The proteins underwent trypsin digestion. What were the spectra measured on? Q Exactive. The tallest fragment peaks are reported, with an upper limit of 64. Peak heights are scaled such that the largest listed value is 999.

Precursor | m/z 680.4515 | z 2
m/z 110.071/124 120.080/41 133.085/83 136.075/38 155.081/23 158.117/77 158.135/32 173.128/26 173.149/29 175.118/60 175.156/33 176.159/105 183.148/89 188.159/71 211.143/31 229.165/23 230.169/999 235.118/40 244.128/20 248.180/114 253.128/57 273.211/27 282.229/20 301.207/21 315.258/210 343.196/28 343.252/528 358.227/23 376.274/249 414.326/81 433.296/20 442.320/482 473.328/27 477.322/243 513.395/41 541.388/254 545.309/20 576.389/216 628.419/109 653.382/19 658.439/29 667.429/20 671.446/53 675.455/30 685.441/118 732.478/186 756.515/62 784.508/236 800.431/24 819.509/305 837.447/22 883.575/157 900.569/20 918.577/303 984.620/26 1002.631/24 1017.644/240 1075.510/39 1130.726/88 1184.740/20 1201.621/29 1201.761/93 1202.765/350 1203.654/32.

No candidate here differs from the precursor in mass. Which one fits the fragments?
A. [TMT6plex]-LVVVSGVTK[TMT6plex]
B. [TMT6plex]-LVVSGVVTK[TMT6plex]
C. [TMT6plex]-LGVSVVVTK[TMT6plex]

[TMT6plex]-LVVSGVVTK[TMT6plex], listed as B. Per candidate, the matched b and y ions number 12 for A, 16 for B and 10 for C.

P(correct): 0.99
Peak annotations:
whole tag 230.169
int. VSG 244.128
a1 315.258
int. VVSG 343.196
b1 343.252
y5-NH3++ 358.227
y1 376.274
a2 414.326
b2 442.320
y2 477.322
a3 513.395
b3 541.388
y3 576.389
b4 628.419
b5-H2O 667.429
p-H2O++ 671.446
y4 675.455
b5 685.441
y5 732.478
a6 756.515
b6 784.508
y6 819.509
b7 883.575
y7-H2O 900.569
y7 918.577
b8 984.620
y8 1017.644